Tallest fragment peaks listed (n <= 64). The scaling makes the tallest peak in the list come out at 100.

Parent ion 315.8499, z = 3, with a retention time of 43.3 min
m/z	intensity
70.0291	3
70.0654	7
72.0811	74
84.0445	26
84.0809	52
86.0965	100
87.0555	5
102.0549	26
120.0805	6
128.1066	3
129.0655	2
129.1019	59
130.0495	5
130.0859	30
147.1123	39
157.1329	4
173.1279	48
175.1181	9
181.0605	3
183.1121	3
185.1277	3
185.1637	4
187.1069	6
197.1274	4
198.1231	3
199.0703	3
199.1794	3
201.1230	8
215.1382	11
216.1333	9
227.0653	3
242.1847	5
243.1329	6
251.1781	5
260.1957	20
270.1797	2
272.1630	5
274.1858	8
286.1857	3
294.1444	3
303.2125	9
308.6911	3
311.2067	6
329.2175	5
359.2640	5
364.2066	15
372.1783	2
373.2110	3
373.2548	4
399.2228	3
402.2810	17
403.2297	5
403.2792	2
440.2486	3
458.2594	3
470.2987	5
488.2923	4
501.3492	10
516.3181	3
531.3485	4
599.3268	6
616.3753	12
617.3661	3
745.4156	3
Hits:
#1 SLEDVVRK	99%
Mass error: -1.3 ppm; Bonds covered: 6 of 7; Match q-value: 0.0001; Measured neutral mass: 944.528 Da; Stretches of unproven order: S1-L2
Peak annotations:
| m/z | ion |
|---|---|
| 72.08 | imm. V |
| 84.04 | imm. E-H2O |
| 84.08 | imm. K-NH3 |
| 86.10 | imm. L/I |
| 102.05 | imm. E |
| 129.10 | y_1-H2O |
| 130.09 | y_1-NH3 |
| 147.11 | y_1 |
| 173.13 | a_2 |
| 183.11 | b_2-H2O |
| 201.12 | b_2 |
| 215.14 | LE-CO internal |
| 243.13 | LE internal |
| 251.18 | y_4^2 |
| 286.19 | y_2-NH3 |
| 303.21 | y_2 |
| 308.69 | y_5^2 |
| 364.21 | y_6-H2O^2 |
| 373.21 | y_6^2 |
| 402.28 | y_3 |
| 501.35 | y_4 |
| 616.38 | y_5 |
| 745.42 | y_6 |

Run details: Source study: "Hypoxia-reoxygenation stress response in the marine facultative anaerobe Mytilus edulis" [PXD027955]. Biological source: Mytilus edulis. Sample details: material: digestive gland mitochondria; extract: phosphoprotein enrichment; treatment: hypoxia-reoxygenation (10 min anoxia, 15 min reoxygenation). Digestion protease: trypsin. Run on Q Exactive.